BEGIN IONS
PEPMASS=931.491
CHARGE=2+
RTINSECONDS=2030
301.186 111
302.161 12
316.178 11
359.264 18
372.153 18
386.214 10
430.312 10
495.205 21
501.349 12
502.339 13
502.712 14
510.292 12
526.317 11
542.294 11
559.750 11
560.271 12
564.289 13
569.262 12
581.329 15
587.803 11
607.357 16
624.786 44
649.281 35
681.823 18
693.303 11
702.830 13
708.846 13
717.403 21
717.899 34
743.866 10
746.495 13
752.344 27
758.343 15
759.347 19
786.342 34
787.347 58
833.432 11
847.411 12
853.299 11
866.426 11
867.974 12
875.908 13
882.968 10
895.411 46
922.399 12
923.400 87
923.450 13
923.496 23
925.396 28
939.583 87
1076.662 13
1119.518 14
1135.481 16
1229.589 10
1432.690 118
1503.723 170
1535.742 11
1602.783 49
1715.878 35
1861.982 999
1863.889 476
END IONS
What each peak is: 359.264 is y3 +VLK; 501.349 is y5 +AA; 939.583 is y9; 1076.662 is y10 +H; 607.357 is y11²⁺ +H; 717.403 is y13²⁺ +YG; 649.281 is b6; 786.342 is b7 +H; 923.400 is b8 +H; 1119.518 is b10 +PV; 560.271 is b10²⁺; 624.786 is b11²⁺ +E; 1432.690 is b13 +IA; 1503.723 is b14 +A; 1602.783 is b15 +V; 1715.878 is b16 +L; 758.343 is a7; 895.411 is a8; 1861.982 is parent; 510.292 is PVEIA internal; 581.329 is PVEIAA internal; 717.899 is y13²⁺ M+1
Best match: VVDDYGHHPVEIAAVLK (confidence 0.99)
PTMs: none
Matched intensity: 62%
Cleavages seen: 11 of 16
Order not shown by the fragments: V1-D4, Y5-G6, P9-V10

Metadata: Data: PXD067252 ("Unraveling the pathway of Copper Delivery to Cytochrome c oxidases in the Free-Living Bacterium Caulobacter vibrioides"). Sample origin: Caulobacter vibrioides NA1000. Conditions of this sample: strain: NA1000; material: whole cells. Digestion: trypsin. The peptides were measured on timsTOF Pro.